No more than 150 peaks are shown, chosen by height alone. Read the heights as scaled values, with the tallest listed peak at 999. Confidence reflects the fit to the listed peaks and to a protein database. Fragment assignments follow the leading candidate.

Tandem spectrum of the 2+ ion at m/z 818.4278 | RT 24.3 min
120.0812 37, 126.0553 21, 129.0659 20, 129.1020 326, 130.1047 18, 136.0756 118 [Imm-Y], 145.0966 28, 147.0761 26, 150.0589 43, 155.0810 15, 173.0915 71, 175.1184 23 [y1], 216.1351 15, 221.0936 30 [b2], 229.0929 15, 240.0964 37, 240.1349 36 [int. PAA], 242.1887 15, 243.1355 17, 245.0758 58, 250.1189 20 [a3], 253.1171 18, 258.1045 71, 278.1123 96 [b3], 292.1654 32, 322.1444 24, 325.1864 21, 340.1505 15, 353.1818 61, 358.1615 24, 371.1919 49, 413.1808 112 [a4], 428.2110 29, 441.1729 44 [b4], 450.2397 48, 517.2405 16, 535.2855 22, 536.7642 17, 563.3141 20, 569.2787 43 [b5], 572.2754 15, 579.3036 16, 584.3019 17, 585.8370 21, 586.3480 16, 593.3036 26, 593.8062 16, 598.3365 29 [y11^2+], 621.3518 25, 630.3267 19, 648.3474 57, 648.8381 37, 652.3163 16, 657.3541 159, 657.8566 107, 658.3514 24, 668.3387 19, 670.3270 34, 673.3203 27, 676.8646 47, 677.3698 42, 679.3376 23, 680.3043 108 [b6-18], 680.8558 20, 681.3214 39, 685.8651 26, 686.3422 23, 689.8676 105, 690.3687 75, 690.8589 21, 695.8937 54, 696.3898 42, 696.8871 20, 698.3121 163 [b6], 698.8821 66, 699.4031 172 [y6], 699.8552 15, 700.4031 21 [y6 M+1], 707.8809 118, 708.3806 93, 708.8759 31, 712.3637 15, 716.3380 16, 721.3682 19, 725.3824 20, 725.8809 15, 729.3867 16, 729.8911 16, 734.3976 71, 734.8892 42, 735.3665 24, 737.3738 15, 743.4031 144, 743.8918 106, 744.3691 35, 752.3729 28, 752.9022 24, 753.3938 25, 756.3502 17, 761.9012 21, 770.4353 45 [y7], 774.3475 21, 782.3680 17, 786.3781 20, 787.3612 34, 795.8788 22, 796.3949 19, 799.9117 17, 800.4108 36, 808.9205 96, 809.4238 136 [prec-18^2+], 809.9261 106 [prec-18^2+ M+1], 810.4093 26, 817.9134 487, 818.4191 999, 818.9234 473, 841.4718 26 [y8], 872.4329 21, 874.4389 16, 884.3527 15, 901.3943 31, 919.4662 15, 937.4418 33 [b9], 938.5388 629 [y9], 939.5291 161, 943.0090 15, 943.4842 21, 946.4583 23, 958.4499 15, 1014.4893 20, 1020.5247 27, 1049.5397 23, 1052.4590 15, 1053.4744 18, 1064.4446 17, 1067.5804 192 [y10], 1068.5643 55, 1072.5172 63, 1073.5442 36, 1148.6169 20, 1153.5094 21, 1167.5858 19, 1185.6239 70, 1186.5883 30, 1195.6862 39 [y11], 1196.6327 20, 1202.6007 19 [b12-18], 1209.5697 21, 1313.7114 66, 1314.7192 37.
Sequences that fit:
- YGGYKEPAAPVSIQR | firm
Molecular formula: C74H114N20O22 | Calculated mass: 1634.8417 Da | Precursor mass error: -0.4 ppm | Bond coverage: 9 of 14 | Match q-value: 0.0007 | Species: Homo sapiens | Measured neutral mass: 1634.841 Da

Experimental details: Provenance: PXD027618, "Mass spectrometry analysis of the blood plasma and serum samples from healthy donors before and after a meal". Species of origin: Homo sapiens. Conditions of this sample: material: blood serum; clinical group: healthy; extract: endogenous peptides (below 10 kDa ultrafiltrate, C18 desalted). Undigested sample; no protease applied. Data were collected on Q Exactive HF.